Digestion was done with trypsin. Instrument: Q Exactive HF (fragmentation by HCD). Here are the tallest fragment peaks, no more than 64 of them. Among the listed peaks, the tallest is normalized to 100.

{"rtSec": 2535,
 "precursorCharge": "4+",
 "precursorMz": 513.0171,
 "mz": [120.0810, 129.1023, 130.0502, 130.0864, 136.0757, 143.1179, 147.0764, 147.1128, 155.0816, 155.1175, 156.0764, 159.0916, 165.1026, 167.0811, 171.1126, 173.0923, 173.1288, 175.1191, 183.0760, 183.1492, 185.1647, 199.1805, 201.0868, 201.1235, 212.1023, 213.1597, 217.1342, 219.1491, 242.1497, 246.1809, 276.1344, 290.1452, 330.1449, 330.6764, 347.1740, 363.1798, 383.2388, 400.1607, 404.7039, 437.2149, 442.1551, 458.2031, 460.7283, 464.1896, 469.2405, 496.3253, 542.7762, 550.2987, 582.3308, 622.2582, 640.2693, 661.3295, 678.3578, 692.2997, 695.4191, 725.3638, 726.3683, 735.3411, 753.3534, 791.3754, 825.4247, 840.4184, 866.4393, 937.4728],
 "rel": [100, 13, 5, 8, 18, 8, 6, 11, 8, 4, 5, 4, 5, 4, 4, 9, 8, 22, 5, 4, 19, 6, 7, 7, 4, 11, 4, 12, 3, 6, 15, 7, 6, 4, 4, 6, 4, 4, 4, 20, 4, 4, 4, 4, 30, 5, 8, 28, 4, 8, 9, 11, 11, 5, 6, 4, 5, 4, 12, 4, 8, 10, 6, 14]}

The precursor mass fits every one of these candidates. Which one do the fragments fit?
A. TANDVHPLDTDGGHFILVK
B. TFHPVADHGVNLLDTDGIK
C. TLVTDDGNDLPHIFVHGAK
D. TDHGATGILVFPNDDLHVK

TDHGATGILVFPNDDLHVK, listed as D. b and y ions matched: 4 for A, 1 for B, 1 for C and 11 for D.

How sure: near certain
Identified fragments: 120.08 Imm-F, 129.10 y1-H2O, 130.09 y1-NH3, 143.12 int. GI-CO, 147.11 y1, 155.08 int. AT-H2O, 171.11 int. GI, 173.09 int. AT, 185.16 int. LV-CO, 212.10 int. PN, 213.16 int. LV, 246.18 y2, 383.24 y3, 442.16 int. PNDD, 460.73 y8-NH3++, 464.19 b5-H2O, 469.24 y8++, 496.33 y4, 542.78 y9++, 622.26 b7-H2O, 640.27 b7, 692.30 int. PNDDLH, 735.34 b8-H2O, 753.35 b8, 840.42 y7, 866.44 b9, 937.47 y8